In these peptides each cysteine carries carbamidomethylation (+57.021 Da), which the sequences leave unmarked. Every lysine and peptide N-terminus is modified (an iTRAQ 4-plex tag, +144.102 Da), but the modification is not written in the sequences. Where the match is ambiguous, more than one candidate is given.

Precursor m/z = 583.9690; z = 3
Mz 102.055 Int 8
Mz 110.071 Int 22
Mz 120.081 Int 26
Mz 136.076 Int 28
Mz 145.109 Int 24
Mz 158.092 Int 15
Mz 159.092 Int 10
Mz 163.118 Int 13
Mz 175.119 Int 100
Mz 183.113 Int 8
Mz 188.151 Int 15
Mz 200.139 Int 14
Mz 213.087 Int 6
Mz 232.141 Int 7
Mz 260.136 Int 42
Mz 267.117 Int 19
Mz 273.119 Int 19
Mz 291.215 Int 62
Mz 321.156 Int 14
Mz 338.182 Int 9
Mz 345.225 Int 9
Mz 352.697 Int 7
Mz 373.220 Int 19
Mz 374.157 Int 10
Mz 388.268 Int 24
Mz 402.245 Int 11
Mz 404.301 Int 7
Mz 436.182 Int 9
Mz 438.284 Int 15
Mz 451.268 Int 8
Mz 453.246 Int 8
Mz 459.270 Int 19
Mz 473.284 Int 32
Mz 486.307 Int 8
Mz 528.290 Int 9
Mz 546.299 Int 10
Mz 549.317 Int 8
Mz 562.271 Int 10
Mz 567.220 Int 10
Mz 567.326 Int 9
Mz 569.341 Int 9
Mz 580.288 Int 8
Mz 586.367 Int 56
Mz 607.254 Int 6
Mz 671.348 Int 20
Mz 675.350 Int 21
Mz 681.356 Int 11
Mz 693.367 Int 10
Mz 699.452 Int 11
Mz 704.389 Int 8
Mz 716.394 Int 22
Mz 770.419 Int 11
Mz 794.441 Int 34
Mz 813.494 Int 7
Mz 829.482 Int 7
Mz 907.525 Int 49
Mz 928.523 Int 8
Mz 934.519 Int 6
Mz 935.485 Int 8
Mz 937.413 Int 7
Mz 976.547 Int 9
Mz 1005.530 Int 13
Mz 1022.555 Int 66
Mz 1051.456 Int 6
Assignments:
175.119: y1 +R
402.245: y3 +NL
473.284: y4 +A
586.367: y5 +L
699.452: y6 +I
813.494: y7 +N
928.523: y8 +D
232.141: b1 +S
345.225: b2 +L
459.270: b3 +N
546.299: b4 +S
675.350: b5 +E
937.413: b7 +M(ox)D
1051.456: b8 +N
158.092: y1-NH3
569.341: y5-NH3
528.290: b4-H2O
102.055: immonium E
145.109: whole tag
First choice: SLNSEM(ox)DNILANLR (prob. 99%)
PTMs: oxidation on M6
Formula: C69[13C]3H124N21[15N]O26S
Calculated monoisotopic mass: 1748.8849 Da
Mass error: +0.2 ppm
Intensity explained: 33%
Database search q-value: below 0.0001
Taxon: Mus musculus
Neutral mass: 1748.885 Da

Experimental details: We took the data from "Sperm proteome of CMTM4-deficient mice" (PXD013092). The sample was prepared from Mus musculus. Sample details: material: sperm; itraq mix: Cmtm4 knockout and wild type. The digest was prepared with trypsin. The spectra were recorded on Q Exactive.